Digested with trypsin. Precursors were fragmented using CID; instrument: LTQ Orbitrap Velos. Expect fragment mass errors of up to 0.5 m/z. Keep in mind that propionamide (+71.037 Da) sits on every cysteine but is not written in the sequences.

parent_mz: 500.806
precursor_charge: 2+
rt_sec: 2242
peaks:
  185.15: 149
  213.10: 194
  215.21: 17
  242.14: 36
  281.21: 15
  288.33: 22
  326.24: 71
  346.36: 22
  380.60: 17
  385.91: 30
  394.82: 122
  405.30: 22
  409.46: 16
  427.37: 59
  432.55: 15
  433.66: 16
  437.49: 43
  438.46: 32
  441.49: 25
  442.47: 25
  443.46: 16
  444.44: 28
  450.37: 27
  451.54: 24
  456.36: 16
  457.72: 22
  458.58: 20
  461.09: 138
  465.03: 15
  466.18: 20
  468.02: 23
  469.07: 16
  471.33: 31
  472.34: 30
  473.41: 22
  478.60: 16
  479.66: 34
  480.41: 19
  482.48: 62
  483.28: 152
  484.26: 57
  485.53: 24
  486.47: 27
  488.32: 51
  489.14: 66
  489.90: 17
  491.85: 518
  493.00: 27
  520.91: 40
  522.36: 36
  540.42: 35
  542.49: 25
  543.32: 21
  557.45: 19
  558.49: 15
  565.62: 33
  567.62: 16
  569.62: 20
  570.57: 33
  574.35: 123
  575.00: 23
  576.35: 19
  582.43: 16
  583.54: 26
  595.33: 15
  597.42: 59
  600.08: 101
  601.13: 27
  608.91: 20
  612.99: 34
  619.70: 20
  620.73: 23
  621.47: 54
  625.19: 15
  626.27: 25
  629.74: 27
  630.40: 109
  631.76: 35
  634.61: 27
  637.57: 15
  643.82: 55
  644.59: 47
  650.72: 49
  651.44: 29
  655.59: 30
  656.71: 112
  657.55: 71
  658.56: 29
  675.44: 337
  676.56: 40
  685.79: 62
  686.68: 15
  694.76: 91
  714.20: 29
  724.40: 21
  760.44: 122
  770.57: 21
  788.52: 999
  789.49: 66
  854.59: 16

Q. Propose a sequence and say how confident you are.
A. VILTLDQAK - 0.99

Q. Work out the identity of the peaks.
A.
y7: 788.52
parent-H2O²⁺: 491.85
y6: 675.44
b2: 213.10
a2: 185.15
y4: 461.09
y5: 574.35
y7²⁺: 394.82
b3: 326.24
y7 isotope: 789.49
b4: 427.37
y6 isotope: 676.56
b5-H2O: 522.36
b5: 540.42
y3: 346.36
y7-H2O: 770.57

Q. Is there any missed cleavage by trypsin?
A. Zero.

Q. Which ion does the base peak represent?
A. The identity of the m/z 788.52 peak is y7: the last 7 residues (LTLDQAK), charge 1+.